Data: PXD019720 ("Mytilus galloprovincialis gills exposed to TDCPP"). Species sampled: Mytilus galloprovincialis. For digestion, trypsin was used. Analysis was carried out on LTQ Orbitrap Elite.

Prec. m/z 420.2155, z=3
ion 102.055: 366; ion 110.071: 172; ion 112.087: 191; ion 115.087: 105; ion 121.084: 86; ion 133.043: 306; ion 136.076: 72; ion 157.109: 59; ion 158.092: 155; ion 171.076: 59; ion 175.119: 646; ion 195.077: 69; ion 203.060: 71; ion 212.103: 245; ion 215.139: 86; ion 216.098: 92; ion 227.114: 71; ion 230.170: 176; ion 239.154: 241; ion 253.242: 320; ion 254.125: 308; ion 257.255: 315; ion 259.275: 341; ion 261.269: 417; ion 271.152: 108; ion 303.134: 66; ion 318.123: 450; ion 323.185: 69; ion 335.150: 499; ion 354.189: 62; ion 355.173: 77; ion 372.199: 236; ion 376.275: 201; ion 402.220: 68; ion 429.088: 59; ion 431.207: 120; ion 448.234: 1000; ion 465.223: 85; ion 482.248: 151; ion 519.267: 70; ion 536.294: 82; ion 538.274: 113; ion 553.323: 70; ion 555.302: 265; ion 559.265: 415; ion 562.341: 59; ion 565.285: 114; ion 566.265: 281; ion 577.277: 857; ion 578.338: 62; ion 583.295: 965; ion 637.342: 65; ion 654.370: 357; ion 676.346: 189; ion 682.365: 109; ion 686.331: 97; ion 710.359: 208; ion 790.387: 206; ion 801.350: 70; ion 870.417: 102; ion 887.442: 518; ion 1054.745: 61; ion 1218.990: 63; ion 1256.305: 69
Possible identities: {"TNRPNVELC(cam)R": "high"}
Molecular formula: C50H87N19O17S | Theoretical neutral mass: 1257.6248 Da | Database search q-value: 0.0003 | Organism: Mytilus galloprovincialis | Measured neutral mass: 1257.625 Da
Interpreted peaks: immonium E (102.055), immonium R-NH3 (112.087), immonium C(cam) (133.043), y1-H2O (157.109), y1-NH3 (158.092), y1 (175.119), internal-PN (212.103), b2 (216.098), internal-NR (271.152), y2-NH3 (318.123), y2 (335.150), b3-H2O (354.189), b3-NH3 (355.173), b3 (372.199), y3-NH3 (431.207), y3 (448.234), internal-NRPN (482.248), a5 (555.302), y4-H2O (559.265), b5-H2O (565.285), b5-NH3 (566.265), y4 (577.277), b5 (583.295), a6 (654.370), y5 (676.346), b6 (682.365), y6 (790.387), y7-NH3 (870.417), y7 (887.442)